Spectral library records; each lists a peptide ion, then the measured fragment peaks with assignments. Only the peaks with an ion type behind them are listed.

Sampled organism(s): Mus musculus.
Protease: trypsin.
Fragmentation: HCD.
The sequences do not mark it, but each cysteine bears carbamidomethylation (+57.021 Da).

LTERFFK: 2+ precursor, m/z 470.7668
m/z:120.081, abundance:51, ann:Imm-F
m/z:129.102, abundance:50, ann:y1-H2O
m/z:130.086, abundance:45, ann:y1-NH3
m/z:147.113, abundance:38, ann:y1
m/z:187.144, abundance:28, ann:a2
m/z:197.129, abundance:7, ann:b2-H2O
m/z:215.139, abundance:8, ann:b2
m/z:294.181, abundance:10, ann:y2
m/z:387.198, abundance:14, ann:TER internal
m/z:414.224, abundance:12, ann:y6++
m/z:441.249, abundance:6, ann:y3
m/z:500.283, abundance:25, ann:b4
m/z:597.351, abundance:16, ann:y4
m/z:619.356, abundance:14, ann:a5
m/z:647.351, abundance:12, ann:b5
m/z:708.383, abundance:9, ann:y5-H2O
m/z:709.373, abundance:6, ann:y5-NH3
m/z:726.393, abundance:38, ann:y5
m/z:766.426, abundance:25, ann:a6
m/z:794.419, abundance:10, ann:b6
m/z:809.431, abundance:14, ann:y6-H2O
m/z:810.416, abundance:16, ann:y6-NH3
m/z:827.441, abundance:100, ann:y6
Confidence in the match: 99%